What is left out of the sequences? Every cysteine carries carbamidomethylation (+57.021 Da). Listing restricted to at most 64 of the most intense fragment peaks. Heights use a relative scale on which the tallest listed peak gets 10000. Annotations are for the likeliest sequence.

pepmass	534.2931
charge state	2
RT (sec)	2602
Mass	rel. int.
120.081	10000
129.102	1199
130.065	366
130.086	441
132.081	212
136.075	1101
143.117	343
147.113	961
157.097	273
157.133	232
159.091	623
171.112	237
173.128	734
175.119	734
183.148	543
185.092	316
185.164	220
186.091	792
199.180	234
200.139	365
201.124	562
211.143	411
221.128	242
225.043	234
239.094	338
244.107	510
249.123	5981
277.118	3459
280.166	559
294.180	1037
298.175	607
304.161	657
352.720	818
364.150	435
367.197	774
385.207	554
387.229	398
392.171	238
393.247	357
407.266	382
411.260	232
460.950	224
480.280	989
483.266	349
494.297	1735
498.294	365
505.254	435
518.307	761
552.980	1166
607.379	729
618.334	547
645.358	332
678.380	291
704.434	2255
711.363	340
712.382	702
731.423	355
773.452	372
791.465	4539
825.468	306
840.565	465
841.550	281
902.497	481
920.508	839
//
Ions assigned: 147.11 [y1 +K]; 294.18 [y2 +F]; 407.27 [y3 +I]; 494.30 [y4 +S]; 607.38 [y5 +I]; 704.43 [y6 +P]; 352.72 [y6²⁺]; 791.47 [y7 +S]; 920.51 [y8 +E]; 277.12 [b2 +FE]; 364.15 [b3 +S]; 129.10 [y1-H2O]; 130.09 [y1-NH3]; 773.45 [y7-H2O]; 387.23 [y7-H2O²⁺]; 902.50 [y8-H2O]; 249.12 [a2]; 157.10 [int(SP-CO)]; 173.13 [int(IS-CO)]; 183.15 [int(PI-CO)]; 185.09 [int(SP)]; 201.12 [int(IS)]; 211.14 [int(PI)]; 280.17 [int(SPI-H2O)]; 298.18 [int(SPI)]; 385.21 [int(SPIS)]; 411.26 [int(PISI)]; 120.08 [Imm-F]
Candidates, best first: {"FESPISIFK": 0.99}
Precursor error: +1.6 ppm | Bonds covered: 8 of 8 | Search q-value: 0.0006

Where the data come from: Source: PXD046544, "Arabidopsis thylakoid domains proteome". The sample was prepared from Arabidopsis thaliana. The protease used was trypsin. The spectra come from Q Exactive, and fragmentation was by HCD.